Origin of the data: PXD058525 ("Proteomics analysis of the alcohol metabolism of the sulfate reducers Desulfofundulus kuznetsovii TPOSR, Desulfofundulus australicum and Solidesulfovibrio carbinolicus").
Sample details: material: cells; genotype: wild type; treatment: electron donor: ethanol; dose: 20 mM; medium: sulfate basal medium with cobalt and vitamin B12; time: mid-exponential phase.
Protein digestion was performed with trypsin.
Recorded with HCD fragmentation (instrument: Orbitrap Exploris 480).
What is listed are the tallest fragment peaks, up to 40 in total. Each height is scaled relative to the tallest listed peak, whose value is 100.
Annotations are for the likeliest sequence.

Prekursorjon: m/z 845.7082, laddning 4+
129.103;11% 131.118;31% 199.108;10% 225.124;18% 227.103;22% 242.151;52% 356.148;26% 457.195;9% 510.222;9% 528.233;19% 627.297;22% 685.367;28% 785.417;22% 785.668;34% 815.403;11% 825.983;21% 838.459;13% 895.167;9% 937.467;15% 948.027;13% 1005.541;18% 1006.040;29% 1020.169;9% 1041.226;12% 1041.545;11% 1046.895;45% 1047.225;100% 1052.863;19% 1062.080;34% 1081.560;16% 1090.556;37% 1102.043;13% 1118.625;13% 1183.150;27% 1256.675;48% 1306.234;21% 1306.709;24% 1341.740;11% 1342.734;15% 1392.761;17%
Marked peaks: 685.37 y6; 825.98 y15^2; 948.03 y17^2; 1005.54 y18^2; 1062.08 y19^2; 1118.63 y20^2; 1183.15 y21^2; 1256.68 y22^2; 1306.23 y23^2; 1341.74 y24^2; 1046.90 y28^3; 785.42 y28^4; 242.15 b2; 225.12 b2-NH3; 356.15 internal PEE; 457.20 internal PEET; 528.23 internal PEETA; 785.67 y28^4 isotope; 1006.04 y18^2 isotope; 1047.23 y28^3 isotope
Candidates, best first: {"IQPEETAVFEILDEDGVVRDVVKLPGNEIR": "high, 90%"}
Elemental formula: C149H243N39O50 | Bond coverage: 11 of 29 | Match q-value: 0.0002 | Measured neutral mass: 3378.804 Da | Residues whose order the peaks leave open: I1-Q2, P3-T6, E14-D15, G16-L24, P25-R30